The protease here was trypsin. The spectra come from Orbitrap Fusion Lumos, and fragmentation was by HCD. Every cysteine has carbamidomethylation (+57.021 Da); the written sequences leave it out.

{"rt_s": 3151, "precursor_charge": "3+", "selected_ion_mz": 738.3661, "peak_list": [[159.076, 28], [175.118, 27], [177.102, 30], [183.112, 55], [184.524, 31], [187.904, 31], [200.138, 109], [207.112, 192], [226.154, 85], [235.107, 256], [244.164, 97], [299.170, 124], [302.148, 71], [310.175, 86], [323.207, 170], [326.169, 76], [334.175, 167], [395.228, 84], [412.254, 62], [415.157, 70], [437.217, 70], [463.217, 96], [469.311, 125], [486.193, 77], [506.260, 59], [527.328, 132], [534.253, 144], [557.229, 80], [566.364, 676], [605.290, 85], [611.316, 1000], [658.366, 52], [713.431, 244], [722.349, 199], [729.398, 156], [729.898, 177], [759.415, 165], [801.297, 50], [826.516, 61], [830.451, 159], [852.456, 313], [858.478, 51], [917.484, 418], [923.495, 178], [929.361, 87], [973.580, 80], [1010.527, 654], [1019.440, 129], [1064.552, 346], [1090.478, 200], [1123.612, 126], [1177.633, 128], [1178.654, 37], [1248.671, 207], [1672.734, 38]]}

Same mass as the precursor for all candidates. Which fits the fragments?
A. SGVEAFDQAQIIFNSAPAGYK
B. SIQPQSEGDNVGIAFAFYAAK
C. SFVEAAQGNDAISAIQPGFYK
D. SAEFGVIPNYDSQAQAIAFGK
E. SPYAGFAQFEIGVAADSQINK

Candidate C. Matches among the b and y ions: 1 for A, 0 for B, 13 for C, 1 for D and 0 for E.

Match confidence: 99%
Annotation: 611.316 -> y5; 1010.527 -> y9; 852.456 -> y7; 235.107 -> b2; 1090.478 -> b11; 722.349 -> y6-17; 207.112 -> a2; 923.495 -> y8; 334.175 -> b3; 534.253 -> b5; 1019.440 -> b10; 1123.612 -> y10; 463.217 -> b4; 310.175 -> y2; 605.290 -> b6; 302.148 -> internal PGF; 415.157 -> internal QGND; 506.260 -> a5; 159.076 -> internal SA